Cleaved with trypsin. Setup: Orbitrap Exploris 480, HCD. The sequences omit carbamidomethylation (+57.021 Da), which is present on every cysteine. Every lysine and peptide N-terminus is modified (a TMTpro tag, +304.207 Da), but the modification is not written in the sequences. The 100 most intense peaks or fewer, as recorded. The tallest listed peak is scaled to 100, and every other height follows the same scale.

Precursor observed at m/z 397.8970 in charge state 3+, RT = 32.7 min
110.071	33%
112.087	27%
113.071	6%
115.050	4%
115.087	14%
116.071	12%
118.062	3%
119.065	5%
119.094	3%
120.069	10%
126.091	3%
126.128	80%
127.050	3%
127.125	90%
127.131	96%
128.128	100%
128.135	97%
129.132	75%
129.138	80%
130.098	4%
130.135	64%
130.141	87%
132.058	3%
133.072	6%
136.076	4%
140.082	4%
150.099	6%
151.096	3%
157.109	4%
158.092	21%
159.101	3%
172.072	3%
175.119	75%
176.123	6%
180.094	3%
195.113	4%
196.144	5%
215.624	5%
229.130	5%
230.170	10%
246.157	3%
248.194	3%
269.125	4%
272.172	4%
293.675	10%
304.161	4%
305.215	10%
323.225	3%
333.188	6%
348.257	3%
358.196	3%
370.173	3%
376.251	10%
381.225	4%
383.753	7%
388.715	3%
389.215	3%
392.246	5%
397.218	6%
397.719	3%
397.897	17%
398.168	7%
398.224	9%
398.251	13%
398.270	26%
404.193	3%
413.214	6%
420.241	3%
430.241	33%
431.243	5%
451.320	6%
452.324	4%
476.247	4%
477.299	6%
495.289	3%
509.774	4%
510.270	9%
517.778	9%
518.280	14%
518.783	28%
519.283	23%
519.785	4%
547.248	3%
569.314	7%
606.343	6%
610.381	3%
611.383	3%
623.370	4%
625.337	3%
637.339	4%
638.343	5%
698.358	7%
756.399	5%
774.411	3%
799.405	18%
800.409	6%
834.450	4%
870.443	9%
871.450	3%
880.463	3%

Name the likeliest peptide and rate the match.
ATERPSAR, probability 99%

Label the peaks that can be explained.
112.087 R-NH3 immonium
126.128 reporter ion
127.125 reporter ion
127.131 reporter ion
128.128 reporter ion
128.135 reporter ion
129.132 reporter ion
129.138 reporter ion
130.135 reporter ion
130.141 reporter ion
157.109 y1-H2O
158.092 y1-NH3
175.119 y1
176.123 y1 13C
215.624 y4^2+
229.130 y2-NH3
246.157 y2
293.675 y5^2+
305.215 whole tag
333.188 y3
348.257 a1
358.196 y6^2+
376.251 b1
397.897 prec^3+
413.214 y4-NH3
430.241 y4
431.243 y4 13C
477.299 b2
569.314 y5-NH3
606.343 b3
698.358 y6-NH3
799.405 y7-NH3
800.409 y7-NH3 13C

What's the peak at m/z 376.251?
The ion b1 accounts for m/z 376.251: the first residue (A), charge 1+.